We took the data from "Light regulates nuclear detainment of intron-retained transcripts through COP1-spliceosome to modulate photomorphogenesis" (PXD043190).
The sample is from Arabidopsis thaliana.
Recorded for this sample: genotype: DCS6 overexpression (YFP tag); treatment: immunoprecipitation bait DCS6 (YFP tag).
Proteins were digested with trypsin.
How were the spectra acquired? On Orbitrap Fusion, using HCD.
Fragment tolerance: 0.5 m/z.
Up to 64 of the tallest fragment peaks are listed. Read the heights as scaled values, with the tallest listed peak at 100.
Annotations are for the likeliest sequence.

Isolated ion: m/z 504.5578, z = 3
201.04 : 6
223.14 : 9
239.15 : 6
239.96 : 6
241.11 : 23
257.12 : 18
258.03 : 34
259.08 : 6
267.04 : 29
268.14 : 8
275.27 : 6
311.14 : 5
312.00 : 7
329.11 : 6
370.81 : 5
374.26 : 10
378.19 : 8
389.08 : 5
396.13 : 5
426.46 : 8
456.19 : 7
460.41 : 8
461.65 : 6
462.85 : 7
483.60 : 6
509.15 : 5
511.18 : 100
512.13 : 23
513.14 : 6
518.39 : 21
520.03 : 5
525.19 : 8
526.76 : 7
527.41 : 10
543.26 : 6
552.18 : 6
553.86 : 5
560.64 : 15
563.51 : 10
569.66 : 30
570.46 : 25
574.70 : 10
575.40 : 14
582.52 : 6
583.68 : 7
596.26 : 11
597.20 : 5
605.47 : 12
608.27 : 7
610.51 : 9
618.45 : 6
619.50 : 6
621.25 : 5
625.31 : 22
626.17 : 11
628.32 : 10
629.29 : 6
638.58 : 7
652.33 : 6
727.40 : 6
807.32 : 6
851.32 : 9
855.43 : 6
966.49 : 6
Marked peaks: 267.04 = b2 +HE; 396.13 = b3 +E; 511.18 = b4 +D; 608.27 = b5 +P; 851.32 = b7 +KD; 966.49 = b8 +D; 527.41 = b9++ +S; 583.68 = b10++ +I; 257.12 = y2-H2O; 258.03 = y2-NH3; 378.19 = b3-H2O; 518.39 = b9-H2O++; 574.70 = b10-H2O++; 610.51 = b11-H2O++; 239.15 = a2; 512.13 = b4 M+1
Plausible peptides: {"HEEDPKDDSIAQQ": 0.99}
Modifications: none | Mass error: -1.3 ppm | Backbone bonds with an ion: 8 of 12 | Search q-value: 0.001 | Measured neutral mass: 1510.652 Da | Specificity: one end was not made by the enzyme